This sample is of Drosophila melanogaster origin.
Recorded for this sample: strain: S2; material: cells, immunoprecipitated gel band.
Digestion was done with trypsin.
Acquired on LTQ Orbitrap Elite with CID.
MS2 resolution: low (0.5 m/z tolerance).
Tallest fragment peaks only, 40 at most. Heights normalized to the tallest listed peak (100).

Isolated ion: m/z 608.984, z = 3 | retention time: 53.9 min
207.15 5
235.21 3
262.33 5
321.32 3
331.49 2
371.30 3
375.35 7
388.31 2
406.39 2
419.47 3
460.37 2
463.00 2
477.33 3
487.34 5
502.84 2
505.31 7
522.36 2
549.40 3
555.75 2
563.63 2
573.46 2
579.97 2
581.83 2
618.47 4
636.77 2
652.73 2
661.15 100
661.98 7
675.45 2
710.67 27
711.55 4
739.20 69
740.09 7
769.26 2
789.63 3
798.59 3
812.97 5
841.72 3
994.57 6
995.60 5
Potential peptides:
1) SGGFGVIGRPVSYEPFR | high, 99%
Mods: none | Formula: C84H125N23O23 | Monoisotopic mass: 1823.9319 Da | Intensity explained: 70% | Bond coverage: 8 of 16 | Taxon: Drosophila melanogaster | Measured neutral mass: 1823.930 Da | Stretches of unproven order: S1-F4, P10-V11, S12-E14, P15-R17
Interpreted peaks: 661.15 y_11(2+); 739.20 y_13(2+); 710.67 y_12(2+); 505.31 b_6; 994.57 y_8; 618.47 b_7; 419.47 y_3; 798.59 y_6; 388.31 b_5-18; 406.39 b_5; 675.45 b_8